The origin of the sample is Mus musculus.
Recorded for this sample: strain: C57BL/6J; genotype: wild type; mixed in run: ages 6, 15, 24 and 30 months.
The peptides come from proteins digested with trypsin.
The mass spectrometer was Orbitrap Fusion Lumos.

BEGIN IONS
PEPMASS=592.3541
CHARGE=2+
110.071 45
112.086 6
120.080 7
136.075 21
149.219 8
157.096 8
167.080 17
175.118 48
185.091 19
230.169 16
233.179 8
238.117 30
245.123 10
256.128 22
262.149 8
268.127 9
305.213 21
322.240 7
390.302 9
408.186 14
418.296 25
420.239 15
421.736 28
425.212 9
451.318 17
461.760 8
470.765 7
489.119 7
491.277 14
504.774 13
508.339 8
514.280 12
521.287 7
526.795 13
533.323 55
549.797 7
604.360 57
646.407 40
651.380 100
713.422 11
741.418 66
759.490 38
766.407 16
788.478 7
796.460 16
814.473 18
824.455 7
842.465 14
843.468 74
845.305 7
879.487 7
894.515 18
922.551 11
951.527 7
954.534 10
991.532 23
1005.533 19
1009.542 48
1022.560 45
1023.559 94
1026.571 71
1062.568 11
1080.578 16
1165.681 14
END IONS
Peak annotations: y1 at 175.12, y2 at 262.15, y3 at 425.21, y5 at 651.38, y6 at 766.41, b1 at 418.30, b2 at 533.32, b3 at 646.41, b4 at 759.49, b5 at 922.55, y2-NH3 at 245.12, y3-NH3 at 408.19, a1 at 390.30, R-NH3 immonium at 112.09, Y immonium at 136.08, tag ion at 305.21
Plausible peptides:
- (+304.21)-IN(+0.98)LIYSR | 99%
Formula: C48[13C]7H91N11[15N]2O15 | Monoisotopic mass: 1182.6933 Da | Mass error: +0.3 ppm | Protein match: Delta(3,5)-Delta(2,4)-dienoyl-CoA isomerase, mitochondrial (Ech1, O35459) | Position in protein: 276-282 | Observed mass: 1182.694 Da